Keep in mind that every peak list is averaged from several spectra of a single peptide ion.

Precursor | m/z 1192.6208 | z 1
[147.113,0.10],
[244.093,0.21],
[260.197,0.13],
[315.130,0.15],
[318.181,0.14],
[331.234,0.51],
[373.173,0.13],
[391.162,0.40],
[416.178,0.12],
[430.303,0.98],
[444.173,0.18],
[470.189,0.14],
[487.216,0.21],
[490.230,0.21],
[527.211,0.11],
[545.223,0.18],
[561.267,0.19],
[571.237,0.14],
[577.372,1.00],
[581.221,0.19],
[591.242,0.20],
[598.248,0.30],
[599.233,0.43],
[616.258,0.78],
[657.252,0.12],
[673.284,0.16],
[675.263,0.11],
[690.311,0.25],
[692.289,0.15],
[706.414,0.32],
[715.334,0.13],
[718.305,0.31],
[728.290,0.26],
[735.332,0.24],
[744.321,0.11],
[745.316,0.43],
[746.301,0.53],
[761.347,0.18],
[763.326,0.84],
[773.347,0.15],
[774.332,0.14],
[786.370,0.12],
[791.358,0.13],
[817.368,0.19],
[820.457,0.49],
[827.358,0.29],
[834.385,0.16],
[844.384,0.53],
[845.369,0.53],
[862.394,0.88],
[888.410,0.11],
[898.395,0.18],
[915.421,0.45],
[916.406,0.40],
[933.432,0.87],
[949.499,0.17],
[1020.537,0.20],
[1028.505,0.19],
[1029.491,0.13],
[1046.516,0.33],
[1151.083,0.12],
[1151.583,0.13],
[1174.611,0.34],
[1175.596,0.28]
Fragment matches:
ion	m/z
y1	147.11
y2	260.20
y3	331.23
y4	430.30
y5	577.37
y6	706.41
y7	820.46
y8	949.50
y9	1020.54
b4	373.17
b5	487.22
b6	616.26
b7	763.33
b8	862.39
b9	933.43
b10	1046.52
b5-NH3	470.19
b6-H2O	598.25
b6-NH3	599.23
b7-H2O	745.32
b7-NH3	746.30
b8-H2O	844.38
b8-NH3	845.37
b9-H2O	915.42
b9-NH3	916.41
b10-H2O	1028.51
b10-NH3	1029.49
a7	735.33
parent-H2O	1174.61
parent-NH3	1175.60
internal EN	244.09
internal AEN	315.13
internal FVA	318.18
internal NEF	391.16
internal TAEN	416.18
internal AENE	444.17
internal NEFV	490.23
Ranking:
* ATAENEFVALK (55%)
* TAAENEFVALK (45%)

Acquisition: The sample analysed here came from Homo sapiens. Ions fragmented via HCD.